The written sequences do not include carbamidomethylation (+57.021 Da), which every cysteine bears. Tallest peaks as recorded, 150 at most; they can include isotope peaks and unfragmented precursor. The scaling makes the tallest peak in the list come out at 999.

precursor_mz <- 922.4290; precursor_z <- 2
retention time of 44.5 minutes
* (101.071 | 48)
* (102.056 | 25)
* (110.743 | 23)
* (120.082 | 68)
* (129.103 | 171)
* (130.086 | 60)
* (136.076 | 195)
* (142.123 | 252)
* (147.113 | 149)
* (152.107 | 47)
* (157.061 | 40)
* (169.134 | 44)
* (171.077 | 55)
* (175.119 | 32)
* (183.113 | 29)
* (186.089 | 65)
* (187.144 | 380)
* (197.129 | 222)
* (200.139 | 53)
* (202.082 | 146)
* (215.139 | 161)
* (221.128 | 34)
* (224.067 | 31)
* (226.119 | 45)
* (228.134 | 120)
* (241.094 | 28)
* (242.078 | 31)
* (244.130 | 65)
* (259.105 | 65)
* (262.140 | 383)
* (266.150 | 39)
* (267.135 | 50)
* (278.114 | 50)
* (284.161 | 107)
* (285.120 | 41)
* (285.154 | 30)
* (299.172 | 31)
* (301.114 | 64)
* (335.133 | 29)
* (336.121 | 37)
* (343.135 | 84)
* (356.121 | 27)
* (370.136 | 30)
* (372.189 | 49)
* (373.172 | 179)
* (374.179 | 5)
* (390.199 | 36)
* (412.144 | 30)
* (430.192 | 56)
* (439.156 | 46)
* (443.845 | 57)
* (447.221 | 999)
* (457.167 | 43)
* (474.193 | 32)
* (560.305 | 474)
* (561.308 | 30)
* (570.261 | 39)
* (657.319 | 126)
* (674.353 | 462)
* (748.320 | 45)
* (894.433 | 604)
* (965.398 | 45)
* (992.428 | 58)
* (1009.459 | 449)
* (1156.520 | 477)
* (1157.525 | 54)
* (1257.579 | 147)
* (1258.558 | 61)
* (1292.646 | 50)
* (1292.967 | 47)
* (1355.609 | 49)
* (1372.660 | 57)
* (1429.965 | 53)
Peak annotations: 147.113 [y1], 262.140 [y2], 390.199 [y3], 447.221 [y4], 560.305 [y5], 674.353 [y6], 894.433 [y8], 1009.459 [y9], 1156.520 [y10], 1257.579 [y11], 215.139 [b2], 129.103 [y1-H2O], 130.086 [y1-NH3], 244.130 [y2-H2O], 372.189 [y3-H2O], 373.172 [y3-NH3], 430.192 [y4-NH3], 657.319 [y6-NH3], 992.428 [y9-NH3], 197.129 [b2-H2O], 284.161 [b3-H2O], 187.144 [a2], 186.089 [GQ internal], 200.139 [NL-CO internal], 202.082 [SN internal], 228.134 [NL internal], 241.094 [SNG-H2O internal], 259.105 [SNG internal], 278.114 [YN internal], 285.154 [NLG internal], 299.172 [LGQ internal], 301.114 [GQD internal], 335.133 [GYN internal], 336.121 [DGY internal], 101.071 [imm. Q], 120.082 [imm. F], 136.076 [imm. Y], 374.179 [y3-NH3 M+1], 561.308 [y5 M+1], 1157.525 [y10 M+1]
Potential peptides:
- LTSNGNTFDGYNLGQDK (confidence 99%)
Calculated mass: 1842.8384 Da
Intensity explained: 81%
Cleavages seen: 11 of 16
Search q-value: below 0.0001
Measured neutral mass: 1842.843 Da

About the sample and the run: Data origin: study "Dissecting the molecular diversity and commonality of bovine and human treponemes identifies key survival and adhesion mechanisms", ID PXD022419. The sample: material: cell pellet. Protease used: trypsin. What were the spectra measured on? Q Exactive.